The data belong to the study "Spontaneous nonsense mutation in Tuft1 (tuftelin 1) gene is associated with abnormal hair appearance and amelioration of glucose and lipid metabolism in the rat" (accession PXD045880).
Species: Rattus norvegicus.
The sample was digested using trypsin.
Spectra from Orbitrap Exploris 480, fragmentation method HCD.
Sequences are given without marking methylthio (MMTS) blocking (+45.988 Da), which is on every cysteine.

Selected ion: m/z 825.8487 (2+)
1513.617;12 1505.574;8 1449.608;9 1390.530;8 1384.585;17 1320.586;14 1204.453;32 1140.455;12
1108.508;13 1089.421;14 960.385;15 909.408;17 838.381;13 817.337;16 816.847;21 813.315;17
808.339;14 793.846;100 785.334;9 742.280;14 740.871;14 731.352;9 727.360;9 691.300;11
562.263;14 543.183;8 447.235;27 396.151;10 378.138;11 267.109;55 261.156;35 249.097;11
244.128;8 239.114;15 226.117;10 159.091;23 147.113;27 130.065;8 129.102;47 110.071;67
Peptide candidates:
1) HEEM[+15.9949]AQAFEDWNK [high]
Modified residues: oxidation on M4
Theoretical neutral mass: 1649.6780 Da
Share of listed intensity explained: 89%
Precursor neutral mass: 1649.683 Da
Peak identities: 110.071 -> immonium H, 129.102 -> y1-H2O, 147.113 -> y1, 159.091 -> immonium W, 239.114 -> a2, 244.128 -> y2-NH3, 249.097 -> b2-H2O, 261.156 -> y2, 267.109 -> b2, 378.138 -> b3-H2O, 396.151 -> b3, 447.235 -> y3, 543.183 -> b4, 562.263 -> y4, 691.300 -> y5, 742.280 -> b6, 793.846 -> precursor-CH4SO++, 813.315 -> b7, 816.847 -> precursor-H2O++, 817.337 -> precursor-NH3++, 838.381 -> y6, 909.408 -> y7, 960.385 -> b8, 1089.421 -> b9, 1108.508 -> y9, 1140.455 -> b10-CH4SO, 1204.453 -> b10, 1320.586 -> y11-CH4SO, 1384.585 -> y11, 1390.530 -> b11, 1513.617 -> y12